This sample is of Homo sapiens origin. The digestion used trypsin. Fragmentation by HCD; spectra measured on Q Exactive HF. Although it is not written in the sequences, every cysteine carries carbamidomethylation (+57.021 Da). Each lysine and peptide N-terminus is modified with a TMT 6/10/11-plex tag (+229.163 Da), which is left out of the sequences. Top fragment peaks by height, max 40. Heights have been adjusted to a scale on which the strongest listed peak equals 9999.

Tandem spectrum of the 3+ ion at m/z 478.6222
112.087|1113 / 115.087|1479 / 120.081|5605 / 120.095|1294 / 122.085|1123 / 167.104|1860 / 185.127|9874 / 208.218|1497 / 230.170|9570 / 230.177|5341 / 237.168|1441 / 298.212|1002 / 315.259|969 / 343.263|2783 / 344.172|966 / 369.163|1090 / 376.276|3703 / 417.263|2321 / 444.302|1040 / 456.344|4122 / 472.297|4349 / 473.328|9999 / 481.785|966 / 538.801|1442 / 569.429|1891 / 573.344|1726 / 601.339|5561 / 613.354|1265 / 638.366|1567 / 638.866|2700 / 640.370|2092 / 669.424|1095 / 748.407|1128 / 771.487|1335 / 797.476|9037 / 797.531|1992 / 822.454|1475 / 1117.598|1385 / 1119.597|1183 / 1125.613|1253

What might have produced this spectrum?
LEEFGRPK, 0.99

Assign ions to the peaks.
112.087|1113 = immonium R-17 / 115.087|1479 = unassigned / 120.081|5605 = immonium F / 120.095|1294 = unassigned / 122.085|1123 = unassigned / 167.104|1860 = unassigned / 185.127|9874 = unassigned / 208.218|1497 = unassigned / 230.170|9570 = tag ion / 230.177|5341 = unassigned / 237.168|1441 = y2^2 / 298.212|1002 = unassigned / 315.259|969 = a1 / 343.263|2783 = unassigned / 344.172|966 = unassigned / 369.163|1090 = unassigned / 376.276|3703 = y1 / 417.263|2321 = y5^2 / 444.302|1040 = a2 / 456.344|4122 = unassigned / 472.297|4349 = b2 / 473.328|9999 = y2 / 481.785|966 = y6^2 / 538.801|1442 = unassigned / 569.429|1891 = unassigned / 573.344|1726 = a3 / 601.339|5561 = b3 / 613.354|1265 = unassigned / 638.366|1567 = unassigned / 638.866|2700 = unassigned / 640.370|2092 = unassigned / 669.424|1095 = y4-17 / 748.407|1128 = b4 / 771.487|1335 = unassigned / 797.476|9037 = unassigned / 797.531|1992 = unassigned / 822.454|1475 = unassigned / 1117.598|1385 = unassigned / 1119.597|1183 = unassigned / 1125.613|1253 = unassigned

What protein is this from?
Guanine nucleotide exchange factor VAV2 (VAV2, P52735), residues 400 to 407.

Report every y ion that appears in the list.
y1, y2, y5 and y6.

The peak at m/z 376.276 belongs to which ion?
For m/z 376.276, the assignment is y1: the last residue (K), charge 1+.